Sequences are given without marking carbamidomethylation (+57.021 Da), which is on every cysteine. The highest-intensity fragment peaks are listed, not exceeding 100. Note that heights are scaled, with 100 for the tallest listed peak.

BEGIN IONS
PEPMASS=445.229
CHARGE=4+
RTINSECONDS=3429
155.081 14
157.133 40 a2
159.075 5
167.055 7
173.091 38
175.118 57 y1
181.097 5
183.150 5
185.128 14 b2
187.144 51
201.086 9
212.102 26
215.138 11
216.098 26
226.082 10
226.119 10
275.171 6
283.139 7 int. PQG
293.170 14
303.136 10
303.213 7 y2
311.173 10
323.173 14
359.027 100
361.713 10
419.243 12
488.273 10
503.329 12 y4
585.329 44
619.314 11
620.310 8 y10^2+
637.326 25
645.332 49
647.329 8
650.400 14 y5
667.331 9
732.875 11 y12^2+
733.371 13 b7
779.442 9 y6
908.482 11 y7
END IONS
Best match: IAEPQGHHEEFSIKR, probability 99%
Modified residues: none; Elemental formula: C78H120N24O24; Explained intensity: 27%; Bond coverage: 10 of 14; Stretches of unproven order: I1-A2, P4-Q5, G6-H7, S12-I13

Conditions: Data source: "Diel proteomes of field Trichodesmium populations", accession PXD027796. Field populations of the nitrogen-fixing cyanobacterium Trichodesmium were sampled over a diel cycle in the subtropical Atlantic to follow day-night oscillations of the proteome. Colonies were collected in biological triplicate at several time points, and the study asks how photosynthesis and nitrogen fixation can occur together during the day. Experimental condition: organism: Trichodesmium; material: colonies of mixed morphology; setting: open ocean surface, subtropical Atlantic; extract: SDS protein extract, tryptic digest. The enzyme used for digestion was trypsin. The instrument in this experiment was Q Exactive HF.